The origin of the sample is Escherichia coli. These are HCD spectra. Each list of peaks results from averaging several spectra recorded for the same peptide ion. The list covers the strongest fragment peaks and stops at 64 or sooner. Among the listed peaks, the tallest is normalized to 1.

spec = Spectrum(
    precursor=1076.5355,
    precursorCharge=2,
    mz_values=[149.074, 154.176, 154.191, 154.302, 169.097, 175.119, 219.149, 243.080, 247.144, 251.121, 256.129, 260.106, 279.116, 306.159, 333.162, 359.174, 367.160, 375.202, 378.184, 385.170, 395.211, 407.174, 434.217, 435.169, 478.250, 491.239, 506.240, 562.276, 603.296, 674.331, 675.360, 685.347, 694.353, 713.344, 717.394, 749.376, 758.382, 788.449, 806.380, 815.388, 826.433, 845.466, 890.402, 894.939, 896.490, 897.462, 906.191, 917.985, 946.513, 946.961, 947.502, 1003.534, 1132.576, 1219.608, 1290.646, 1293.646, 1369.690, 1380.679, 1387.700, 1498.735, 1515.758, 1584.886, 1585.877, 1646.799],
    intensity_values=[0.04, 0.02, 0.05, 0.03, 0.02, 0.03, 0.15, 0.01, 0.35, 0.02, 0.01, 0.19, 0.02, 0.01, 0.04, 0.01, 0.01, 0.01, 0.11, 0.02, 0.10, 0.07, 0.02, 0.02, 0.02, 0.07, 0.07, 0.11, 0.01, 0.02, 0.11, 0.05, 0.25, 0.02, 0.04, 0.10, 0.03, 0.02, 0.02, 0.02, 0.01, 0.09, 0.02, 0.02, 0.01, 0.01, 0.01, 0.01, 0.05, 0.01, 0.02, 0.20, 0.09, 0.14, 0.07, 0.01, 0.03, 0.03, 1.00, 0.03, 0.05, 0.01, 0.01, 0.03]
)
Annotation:
  175.119 y1 +R
  306.159 y2 +M
  434.217 y4 +GA
  491.239 y5 +G
  562.276 y6 +A
  675.360 y7 +I
  788.449 y8 +I
  845.466 y9 +G
  946.513 y10 +T
  1003.534 y11 +G
  1132.576 y12 +E
  1219.608 y13 +S
  1290.646 y14 +A
  1387.700 y15 +P
  694.353 y15^2
  1515.758 y16 +Q
  758.382 y16^2
  1369.690 y15-H2O
  685.347 y15-H2O^2
  1498.735 y16-NH3
  749.376 y16-H2O^2
  169.097 int(PA)
  219.149 int(VF-CO)
  247.144 int(VF)
  256.129 int(PAS)
  260.106 int(GAM)
  385.170 int(PASE)
  947.502 y10 iso1
Match: SRVFM[Oxidation]QPASEGTGIIAGGAMR
Probability: 0.99
Mods: oxidation on M5 | Cleavages seen: 15 of 20 | Protein's organism: Escherichia coli